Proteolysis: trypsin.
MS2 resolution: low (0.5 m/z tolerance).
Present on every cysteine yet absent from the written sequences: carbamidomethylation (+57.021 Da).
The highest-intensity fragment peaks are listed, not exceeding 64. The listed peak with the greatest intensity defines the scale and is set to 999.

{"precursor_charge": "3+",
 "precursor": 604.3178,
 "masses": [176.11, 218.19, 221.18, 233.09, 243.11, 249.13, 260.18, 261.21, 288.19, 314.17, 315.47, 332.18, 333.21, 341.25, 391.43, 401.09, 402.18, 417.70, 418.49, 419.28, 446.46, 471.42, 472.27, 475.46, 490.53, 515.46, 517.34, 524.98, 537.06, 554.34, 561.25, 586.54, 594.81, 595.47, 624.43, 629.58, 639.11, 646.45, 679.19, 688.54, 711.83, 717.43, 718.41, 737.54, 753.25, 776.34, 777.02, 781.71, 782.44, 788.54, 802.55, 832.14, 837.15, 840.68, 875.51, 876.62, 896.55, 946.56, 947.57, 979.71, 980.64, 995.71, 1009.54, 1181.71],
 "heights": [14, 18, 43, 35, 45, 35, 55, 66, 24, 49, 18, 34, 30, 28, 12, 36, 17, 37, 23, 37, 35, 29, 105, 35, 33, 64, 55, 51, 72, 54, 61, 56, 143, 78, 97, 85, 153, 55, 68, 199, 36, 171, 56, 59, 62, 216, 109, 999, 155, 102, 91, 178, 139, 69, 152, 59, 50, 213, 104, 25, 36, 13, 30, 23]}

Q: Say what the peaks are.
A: 260.18 [y2 +LK]; 802.55 [y7]; 515.46 [y9^2+ +NL]; 629.58 [y11^2+ +ID]; 679.19 [y12^2+ +V]; 840.68 [y15^2+ +ADH]; 554.34 [b5]; 782.44 [b7 +ID]; 896.55 [b8 +N]; 1009.54 [b9 +L]; 1181.71 [b11 +GD]; 711.83 [b13^2+ +KL]; 776.34 [b14^2+ +E]

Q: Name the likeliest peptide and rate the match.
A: MADHVIDNLGDKLELK
Est. probability: 0.99

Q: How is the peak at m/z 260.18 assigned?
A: What appears at m/z 260.18 is y2, namely the last 2 residues (LK), charge 1+.

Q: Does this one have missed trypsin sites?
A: The count is 1, after K12.

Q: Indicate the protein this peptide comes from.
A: Dephospho-CoA kinase (coaE, P63830), residues 170 to 185.

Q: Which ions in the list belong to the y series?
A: y2, y7, y9, y11, y12 and y15.